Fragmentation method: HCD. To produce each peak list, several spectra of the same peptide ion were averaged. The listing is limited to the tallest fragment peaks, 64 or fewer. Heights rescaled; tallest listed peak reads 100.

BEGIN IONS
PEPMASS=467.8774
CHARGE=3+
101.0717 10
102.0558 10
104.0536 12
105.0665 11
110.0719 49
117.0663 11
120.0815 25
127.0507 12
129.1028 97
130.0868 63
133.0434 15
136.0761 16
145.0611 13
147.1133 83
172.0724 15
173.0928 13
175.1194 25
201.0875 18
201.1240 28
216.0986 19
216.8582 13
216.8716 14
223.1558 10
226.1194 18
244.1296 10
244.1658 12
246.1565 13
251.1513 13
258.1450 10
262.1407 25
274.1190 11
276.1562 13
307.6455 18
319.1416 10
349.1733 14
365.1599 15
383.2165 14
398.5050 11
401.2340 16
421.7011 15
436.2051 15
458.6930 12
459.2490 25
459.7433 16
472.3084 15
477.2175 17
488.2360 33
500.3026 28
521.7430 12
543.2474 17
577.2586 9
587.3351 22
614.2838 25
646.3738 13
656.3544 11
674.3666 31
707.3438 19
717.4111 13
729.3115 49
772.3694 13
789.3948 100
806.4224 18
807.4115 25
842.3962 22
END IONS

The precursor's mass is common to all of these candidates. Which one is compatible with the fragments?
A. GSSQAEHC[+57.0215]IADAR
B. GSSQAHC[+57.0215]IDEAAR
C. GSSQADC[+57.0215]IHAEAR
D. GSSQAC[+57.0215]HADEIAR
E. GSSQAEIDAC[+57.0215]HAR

The answer is E.

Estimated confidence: high, 99%
Explained peaks: 101.0717 -> imm Q; 102.0558 -> imm E; 110.0719 -> imm H; 117.0663 -> a2+; 127.0507 -> b2-H2O+; 133.0434 -> imm C(cam); 145.0611 -> b2+; 175.1194 -> y1+; 246.1565 -> y2+; 307.6455 -> y5++; 365.1599 -> y6++; 383.2165 -> y3+; 421.7011 -> y7++; 477.2175 -> y8-H2O++; 521.7430 -> y9++; 543.2474 -> y4+; 577.2586 -> y10-NH3++; 614.2838 -> y5+; 729.3115 -> y6+; 842.3962 -> y7+